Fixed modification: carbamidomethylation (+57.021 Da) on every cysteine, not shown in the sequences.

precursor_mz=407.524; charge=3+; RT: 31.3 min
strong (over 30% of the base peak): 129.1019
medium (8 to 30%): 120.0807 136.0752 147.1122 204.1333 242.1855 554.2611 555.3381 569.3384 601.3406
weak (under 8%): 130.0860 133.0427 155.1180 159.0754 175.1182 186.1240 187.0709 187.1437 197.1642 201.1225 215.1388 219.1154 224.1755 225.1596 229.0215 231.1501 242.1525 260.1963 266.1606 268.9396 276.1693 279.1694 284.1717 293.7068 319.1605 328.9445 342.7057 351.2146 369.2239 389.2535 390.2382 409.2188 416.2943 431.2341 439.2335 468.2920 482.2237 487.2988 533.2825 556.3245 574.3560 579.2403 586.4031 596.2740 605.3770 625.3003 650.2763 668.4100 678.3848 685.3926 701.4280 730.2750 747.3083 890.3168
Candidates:
1. KFYDANYDGK, probability 99%
Modifications: none
Formula: C56H77N13O18
Share of listed intensity explained: 48%
Backbone bonds with an ion: 8 of 9
Protein's organism: Homo sapiens
Neutral mass: 1219.550 Da
Marked peaks:
129.10 y1-H2O
136.08 immonium Y
204.13 y2
554.26 b4
147.11 y1
120.08 immonium F
579.24 y5-NH3
482.22 y4
130.09 y1-NH3
319.16 y3
439.23 b3
650.28 y6-NH3
625.30 b5
186.12 y2-H2O
596.27 y5
276.17 b2
Another precursor seems to contribute: M(ox)VTVPPR (2+), giving y1 175.12, y3 369.22, y4 468.29, y5 569.34, y6 668.41

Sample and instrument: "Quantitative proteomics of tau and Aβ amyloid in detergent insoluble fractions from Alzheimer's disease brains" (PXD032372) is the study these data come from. Species of origin: Homo sapiens. Enzymatic digestion was performed using trypsin. Instrument used: Orbitrap Eclipse. Fragmentation used: HCD.